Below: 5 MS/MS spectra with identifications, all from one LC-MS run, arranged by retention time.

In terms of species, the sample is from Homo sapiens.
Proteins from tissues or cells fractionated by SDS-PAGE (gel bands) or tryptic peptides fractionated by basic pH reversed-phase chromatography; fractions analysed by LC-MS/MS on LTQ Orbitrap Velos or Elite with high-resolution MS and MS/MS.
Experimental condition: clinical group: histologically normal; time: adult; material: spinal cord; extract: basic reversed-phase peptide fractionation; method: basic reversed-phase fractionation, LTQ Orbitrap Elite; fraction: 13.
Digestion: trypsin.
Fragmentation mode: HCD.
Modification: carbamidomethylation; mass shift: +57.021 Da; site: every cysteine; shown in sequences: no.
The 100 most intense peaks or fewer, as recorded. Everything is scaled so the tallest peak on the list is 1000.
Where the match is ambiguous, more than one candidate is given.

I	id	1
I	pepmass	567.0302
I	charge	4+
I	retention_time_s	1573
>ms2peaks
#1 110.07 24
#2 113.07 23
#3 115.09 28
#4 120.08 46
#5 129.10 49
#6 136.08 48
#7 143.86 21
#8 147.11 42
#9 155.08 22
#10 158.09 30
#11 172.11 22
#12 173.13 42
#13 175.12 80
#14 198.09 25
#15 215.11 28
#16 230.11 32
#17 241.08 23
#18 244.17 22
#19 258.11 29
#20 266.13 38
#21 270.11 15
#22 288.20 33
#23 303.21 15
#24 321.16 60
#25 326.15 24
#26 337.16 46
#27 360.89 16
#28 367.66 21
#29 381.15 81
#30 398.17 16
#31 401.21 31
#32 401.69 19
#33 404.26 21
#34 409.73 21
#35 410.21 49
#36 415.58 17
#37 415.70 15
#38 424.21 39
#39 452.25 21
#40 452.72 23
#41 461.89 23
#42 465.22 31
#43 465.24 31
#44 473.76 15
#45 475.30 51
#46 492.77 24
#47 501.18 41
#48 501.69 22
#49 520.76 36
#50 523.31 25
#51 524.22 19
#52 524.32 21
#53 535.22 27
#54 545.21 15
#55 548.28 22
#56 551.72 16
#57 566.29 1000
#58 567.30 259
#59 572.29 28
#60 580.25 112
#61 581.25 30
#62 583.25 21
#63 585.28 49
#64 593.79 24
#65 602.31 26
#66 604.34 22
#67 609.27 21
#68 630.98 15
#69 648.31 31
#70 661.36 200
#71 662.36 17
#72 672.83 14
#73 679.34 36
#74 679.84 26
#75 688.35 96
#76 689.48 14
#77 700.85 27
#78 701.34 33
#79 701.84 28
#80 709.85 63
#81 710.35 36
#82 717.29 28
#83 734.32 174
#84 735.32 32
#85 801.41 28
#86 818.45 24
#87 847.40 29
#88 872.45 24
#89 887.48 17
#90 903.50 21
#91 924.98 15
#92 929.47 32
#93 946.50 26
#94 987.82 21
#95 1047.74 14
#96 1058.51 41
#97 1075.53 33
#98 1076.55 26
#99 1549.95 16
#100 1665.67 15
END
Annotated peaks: y1 175.12; y2 303.21; y3 404.26; y4 475.30; y5 604.34; y6 661.36; y7 818.45; y7++ 409.73; y9 946.50; y9++ 473.76; y11++ 602.31; y14++ 709.85; b3 337.16; b4 465.22; b5 580.25; b7 734.32; b7++ 367.66; b8 847.40; b8++ 424.21; b9++ 452.72; y1-NH3 158.09; y7-NH3 801.41; y7-NH3++ 401.21; y8-NH3 872.45; y9-NH3 929.47; y9-NH3++ 465.24; y10-NH3 1058.51; y11-NH3++ 593.79; y13-NH3++ 672.83; y14-H2O++ 700.85; y14-NH3++ 701.34; b7-NH3 717.29; b8-NH3++ 415.70; a2 172.11; int(PG) 155.08; int(R(+0.98)G) 215.11; int(TQ) 230.11; int(QE) 258.11; int(QH) 266.13; int(DPG) 270.11; int(HQD) 381.15; int(QDPG) 398.17; H immonium 110.07; b5 M+1 581.25; y6 M+1 662.36; y14-NH3++ M+1 701.84; y14++ M+1 710.35; b7 M+1 735.32
Candidate: AQHQDPGLGGTQEGAR(+0.98)GEATKR
How sure: secure, 99%

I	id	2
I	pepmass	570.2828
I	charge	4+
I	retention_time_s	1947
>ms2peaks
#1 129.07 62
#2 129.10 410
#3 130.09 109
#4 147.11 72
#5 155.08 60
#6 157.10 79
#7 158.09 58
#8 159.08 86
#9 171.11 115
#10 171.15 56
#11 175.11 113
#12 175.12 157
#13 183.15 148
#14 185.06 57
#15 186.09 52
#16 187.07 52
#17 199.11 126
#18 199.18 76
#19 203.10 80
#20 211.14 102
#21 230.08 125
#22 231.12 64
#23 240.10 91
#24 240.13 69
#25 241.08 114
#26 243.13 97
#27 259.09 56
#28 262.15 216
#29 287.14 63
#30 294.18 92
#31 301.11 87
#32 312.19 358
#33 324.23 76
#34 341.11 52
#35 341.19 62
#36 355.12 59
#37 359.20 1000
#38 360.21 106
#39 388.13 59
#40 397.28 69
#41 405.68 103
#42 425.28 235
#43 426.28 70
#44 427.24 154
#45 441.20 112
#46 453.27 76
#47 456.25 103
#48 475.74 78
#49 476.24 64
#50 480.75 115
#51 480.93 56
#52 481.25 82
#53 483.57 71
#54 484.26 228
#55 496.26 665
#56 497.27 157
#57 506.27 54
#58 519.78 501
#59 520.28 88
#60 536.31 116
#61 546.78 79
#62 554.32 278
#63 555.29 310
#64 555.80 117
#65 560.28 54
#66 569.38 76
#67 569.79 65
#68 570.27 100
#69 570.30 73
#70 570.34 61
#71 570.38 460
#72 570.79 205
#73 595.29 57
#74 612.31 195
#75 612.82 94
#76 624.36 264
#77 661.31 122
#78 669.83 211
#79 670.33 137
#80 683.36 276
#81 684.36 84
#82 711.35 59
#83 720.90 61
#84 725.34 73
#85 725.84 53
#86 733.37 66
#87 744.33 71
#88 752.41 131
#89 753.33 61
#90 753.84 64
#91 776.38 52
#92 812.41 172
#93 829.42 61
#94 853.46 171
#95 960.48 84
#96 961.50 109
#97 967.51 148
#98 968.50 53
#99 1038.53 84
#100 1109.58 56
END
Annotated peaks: y1 175.12; y2 262.15; y3 359.20; y4 496.26; y5 624.36; y6 752.41; y7 853.46; y7++ 427.24; y8 967.51; y8++ 484.26; y9++ 519.78; y10 1109.58; y10++ 555.29; y11++ 612.31; y12++ 669.83; b2 199.11; b3 312.19; b4 425.28; b5 554.32; b6 683.36; b7 812.41; y1-NH3 158.09; y3-H2O 341.19; y8-NH3++ 475.74; y10-NH3++ 546.78; y12-NH3++ 661.31; y13-NH3++ 725.34; b3-H2O 294.18; b5-H2O 536.31; a2 171.11; a4 397.28; int(PI-CO) 183.15; int(NA) 186.09; int(PI) 211.14; int(N(+0.98)N) 230.08; int(EE-H2O) 241.08; int(IE) 243.13; int(EE) 259.09; int(ANT) 287.14; int(N(+0.98)NA) 301.11; int(PII) 324.23; int(EEE) 388.13; int(PIIE) 453.27; int(PIIEEE) 711.35; y3 M+1 360.21; b4 M+1 426.28; y8-NH3++ M+1 476.24; y4 M+1 497.27; y9++ M+1 520.28; y10++ M+1 555.80; y11++ M+1 612.82; y12++ M+1 670.33; b6 M+1 684.36; y13-NH3++ M+1 725.84
Candidate: TPIIEEEQN(+0.98)NAANTQKHPSR
How sure: probable, 90%
Also possible: TPIIEEEQNN(+0.98)AANTQKHPSR - outside chance, 5%

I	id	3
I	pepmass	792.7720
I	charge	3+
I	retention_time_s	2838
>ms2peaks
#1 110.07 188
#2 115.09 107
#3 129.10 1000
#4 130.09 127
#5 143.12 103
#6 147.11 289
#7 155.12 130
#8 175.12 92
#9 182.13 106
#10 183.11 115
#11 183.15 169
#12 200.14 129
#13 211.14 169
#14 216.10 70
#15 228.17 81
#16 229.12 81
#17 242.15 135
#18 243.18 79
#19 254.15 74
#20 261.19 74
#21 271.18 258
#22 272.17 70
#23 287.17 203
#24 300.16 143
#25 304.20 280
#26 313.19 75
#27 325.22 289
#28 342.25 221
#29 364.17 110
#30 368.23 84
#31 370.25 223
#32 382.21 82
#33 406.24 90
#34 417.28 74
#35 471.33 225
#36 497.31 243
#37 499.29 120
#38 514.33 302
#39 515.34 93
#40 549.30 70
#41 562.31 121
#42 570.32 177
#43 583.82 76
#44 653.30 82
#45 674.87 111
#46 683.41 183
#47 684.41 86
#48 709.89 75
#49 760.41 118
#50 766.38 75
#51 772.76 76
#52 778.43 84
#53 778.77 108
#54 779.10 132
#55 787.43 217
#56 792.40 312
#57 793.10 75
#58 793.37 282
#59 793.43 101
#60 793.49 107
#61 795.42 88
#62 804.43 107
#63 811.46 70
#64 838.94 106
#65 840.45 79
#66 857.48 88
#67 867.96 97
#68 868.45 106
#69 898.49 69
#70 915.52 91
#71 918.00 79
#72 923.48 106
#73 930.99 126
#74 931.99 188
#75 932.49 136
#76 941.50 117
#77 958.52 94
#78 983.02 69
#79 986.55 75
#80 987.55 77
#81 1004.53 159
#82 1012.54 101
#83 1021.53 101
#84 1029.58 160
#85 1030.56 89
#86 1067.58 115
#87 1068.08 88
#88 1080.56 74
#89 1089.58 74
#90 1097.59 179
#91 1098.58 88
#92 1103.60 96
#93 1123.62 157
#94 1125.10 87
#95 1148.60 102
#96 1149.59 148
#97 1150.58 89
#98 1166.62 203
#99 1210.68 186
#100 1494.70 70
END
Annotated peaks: y1 147.11; y2 304.20; y3 417.28; y4 514.33; y7 857.48; y8 958.52; y9 1029.58; y10 1166.62; y10++ 583.82; b2 200.14; b3 271.18; b4 370.25; b5 499.29; b6 570.32; b7 683.41; b8 811.46; b8++ 406.24; b9 898.49; b11 1097.59; b11++ 549.30; b12 1210.68; b14++ 709.89; b15++ 760.41; b17++ 867.96; b18++ 931.99; y1-H2O 129.10; y1-NH3 130.09; y2-NH3 287.17; y4-NH3 497.31; y5-NH3++ 313.19; y7-NH3 840.45; y8-NH3 941.50; y9-NH3 1012.54; y10-H2O 1148.60; y10-NH3 1149.59; y15-NH3++ 838.94; y17-NH3++ 930.99; b2-H2O 182.13; b2-NH3 183.11; b3-NH3 254.15; b11-NH3 1080.56; b16-NH3++ 795.42; b18-NH3++ 923.48; a3 243.18; a4 342.25; int(PL-CO) 183.15; int(PL) 211.14; int(QS) 216.10; int(VE) 229.12; int(LQ) 242.15; int(AVE) 300.16; int(PLR(+0.98)) 368.23; H immonium 110.07; y4 M+1 515.34; b7 M+1 684.41; b17++ M+1 868.45; b18++ M+1 932.49; y10-NH3 M+1 1150.58
Candidate: KAAVEALQSQALHATSQQPLR(+0.98)K
How sure: secure, 99%

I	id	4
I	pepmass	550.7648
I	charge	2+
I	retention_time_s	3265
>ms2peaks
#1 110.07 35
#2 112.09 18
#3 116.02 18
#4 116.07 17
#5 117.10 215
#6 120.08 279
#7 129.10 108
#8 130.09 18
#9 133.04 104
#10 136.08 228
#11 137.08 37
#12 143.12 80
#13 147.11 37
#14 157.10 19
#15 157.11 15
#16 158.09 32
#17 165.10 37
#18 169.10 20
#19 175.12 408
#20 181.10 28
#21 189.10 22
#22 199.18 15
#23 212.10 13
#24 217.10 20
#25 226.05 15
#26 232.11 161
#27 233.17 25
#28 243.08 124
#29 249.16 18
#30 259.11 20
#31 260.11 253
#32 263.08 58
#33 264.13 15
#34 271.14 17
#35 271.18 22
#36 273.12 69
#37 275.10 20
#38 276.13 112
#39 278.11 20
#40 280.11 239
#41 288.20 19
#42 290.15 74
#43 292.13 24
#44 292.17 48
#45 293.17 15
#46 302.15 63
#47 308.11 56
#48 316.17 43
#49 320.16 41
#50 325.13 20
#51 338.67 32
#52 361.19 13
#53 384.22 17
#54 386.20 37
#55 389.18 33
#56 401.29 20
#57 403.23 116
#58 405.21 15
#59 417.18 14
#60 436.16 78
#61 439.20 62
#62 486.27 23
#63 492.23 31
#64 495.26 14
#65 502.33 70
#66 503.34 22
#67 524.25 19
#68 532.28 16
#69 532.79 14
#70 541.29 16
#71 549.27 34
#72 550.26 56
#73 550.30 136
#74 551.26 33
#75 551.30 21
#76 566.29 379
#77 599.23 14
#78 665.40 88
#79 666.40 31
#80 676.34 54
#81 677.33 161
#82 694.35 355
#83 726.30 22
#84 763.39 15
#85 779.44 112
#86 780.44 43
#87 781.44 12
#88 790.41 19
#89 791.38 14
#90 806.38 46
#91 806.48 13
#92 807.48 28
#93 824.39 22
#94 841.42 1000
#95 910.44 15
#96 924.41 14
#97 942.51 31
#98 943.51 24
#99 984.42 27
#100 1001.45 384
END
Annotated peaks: y1 175.12; y2 290.15; y3 403.23; y4 566.29; y5 694.35; y6 841.42; y7 1001.45; b2 260.11; y1-H2O 157.11; y1-NH3 158.09; y2-NH3 273.12; y3-NH3 386.20; y5-NH3 677.33; y6-NH3 824.39; y7-NH3 984.42; a2 232.11; int(QY-CO) 264.13; int(FQ) 276.13; int(CF-CO) 280.11; int(QY) 292.13; int(CF) 308.11; int(QYL) 405.21; int(CFQ) 436.16; int(FQY) 439.20; int(CFQY) 599.23; R-NH3 immonium 112.09; F immonium 120.08; C(cam) immonium 133.04; Y immonium 136.08; Y immonium M+1 137.08
Candidate: VCFQYLN(+0.98)R
How sure: secure, 99%

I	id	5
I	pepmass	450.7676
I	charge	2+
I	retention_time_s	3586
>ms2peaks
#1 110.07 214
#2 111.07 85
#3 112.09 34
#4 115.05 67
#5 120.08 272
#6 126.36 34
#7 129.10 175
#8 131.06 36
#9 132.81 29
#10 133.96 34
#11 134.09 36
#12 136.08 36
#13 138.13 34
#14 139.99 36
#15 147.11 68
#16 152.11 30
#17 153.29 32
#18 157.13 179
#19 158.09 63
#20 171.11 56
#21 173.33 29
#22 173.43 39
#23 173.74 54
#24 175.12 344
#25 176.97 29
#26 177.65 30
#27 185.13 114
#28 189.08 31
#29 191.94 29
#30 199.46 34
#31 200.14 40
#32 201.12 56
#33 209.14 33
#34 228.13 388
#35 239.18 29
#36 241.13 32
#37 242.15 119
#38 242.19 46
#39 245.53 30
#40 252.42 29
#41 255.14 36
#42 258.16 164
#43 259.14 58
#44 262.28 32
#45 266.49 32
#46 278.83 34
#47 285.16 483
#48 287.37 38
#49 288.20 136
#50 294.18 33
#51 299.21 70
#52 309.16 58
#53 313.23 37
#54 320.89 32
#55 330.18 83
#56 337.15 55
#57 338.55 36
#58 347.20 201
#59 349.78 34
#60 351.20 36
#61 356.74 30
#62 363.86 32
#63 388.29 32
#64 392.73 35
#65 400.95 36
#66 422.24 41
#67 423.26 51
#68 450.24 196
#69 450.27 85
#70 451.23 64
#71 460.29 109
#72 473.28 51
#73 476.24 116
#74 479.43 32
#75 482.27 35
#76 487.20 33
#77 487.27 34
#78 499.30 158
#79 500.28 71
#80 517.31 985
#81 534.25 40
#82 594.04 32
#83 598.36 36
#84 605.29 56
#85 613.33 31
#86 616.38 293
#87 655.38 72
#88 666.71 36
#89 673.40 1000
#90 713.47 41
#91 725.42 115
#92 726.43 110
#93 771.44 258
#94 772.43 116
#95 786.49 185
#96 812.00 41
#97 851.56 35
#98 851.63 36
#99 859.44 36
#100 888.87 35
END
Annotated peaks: y1 175.12; y3 347.20; y4 460.29; y5 517.31; y6 616.38; y7 673.40; y8 786.49; b1 115.05; b2 228.13; b3 285.16; y1-NH3 158.09; y2-H2O 258.16; y2-NH3 259.14; y3-NH3 330.18; y5-H2O 499.30; y5-NH3 500.28; y6-H2O 598.36; y7-H2O 655.38; a2 200.14; int(LA-CO) 157.13; int(LG) 171.11; int(LA) 185.13; int(GLA) 242.15; R-NH3 immonium 112.09
Candidate: (+43.01)-ALGVGLATR
How sure: secure, 99%